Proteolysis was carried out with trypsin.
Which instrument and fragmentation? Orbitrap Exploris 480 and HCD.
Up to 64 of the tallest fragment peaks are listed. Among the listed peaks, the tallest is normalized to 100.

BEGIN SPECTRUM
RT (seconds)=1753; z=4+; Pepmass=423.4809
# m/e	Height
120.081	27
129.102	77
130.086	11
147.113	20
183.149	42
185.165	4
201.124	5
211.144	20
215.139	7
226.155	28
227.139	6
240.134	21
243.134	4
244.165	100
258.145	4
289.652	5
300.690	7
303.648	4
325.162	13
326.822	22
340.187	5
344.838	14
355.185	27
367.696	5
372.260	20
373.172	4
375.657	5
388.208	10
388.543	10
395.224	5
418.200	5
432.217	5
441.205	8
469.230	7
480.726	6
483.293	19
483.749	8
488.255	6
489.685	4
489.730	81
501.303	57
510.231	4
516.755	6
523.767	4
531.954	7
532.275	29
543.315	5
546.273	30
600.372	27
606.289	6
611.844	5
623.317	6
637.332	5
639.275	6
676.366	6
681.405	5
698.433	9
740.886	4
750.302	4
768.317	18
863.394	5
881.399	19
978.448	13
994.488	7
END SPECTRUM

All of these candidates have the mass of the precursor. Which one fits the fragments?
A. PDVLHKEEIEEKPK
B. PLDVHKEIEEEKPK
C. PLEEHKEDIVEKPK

The answer is C, PLEEHKEDIVEKPK.

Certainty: almost certain
Annotation: y2 244.165, b8(2+) 489.730, y1-H2O 129.102, y4 501.303, a2 183.149, b9(2+) 546.273, y2-H2O 226.155, y5 600.372, b8(3+) 326.822, int KE-H2O 240.134, y3 372.260, b2 211.144, y1 147.113, y4-H2O 483.293, b8 978.448, y1-NH3 130.086, int LE-CO 215.139, b4 469.230, y5(2+) 300.690, y13(3+) 531.954, y2-NH3 227.139, b5 606.289, y11(2+) 676.366, b8-H2O(2+) 480.726, y10(2+) 611.844, b3 340.187, b7(2+) 432.217, b6(2+) 367.696, y9(2+) 543.315, int LE 243.134, int KED 373.172, y12(2+) 740.886, int KE 258.145, int HKED 510.231, b5(2+) 303.648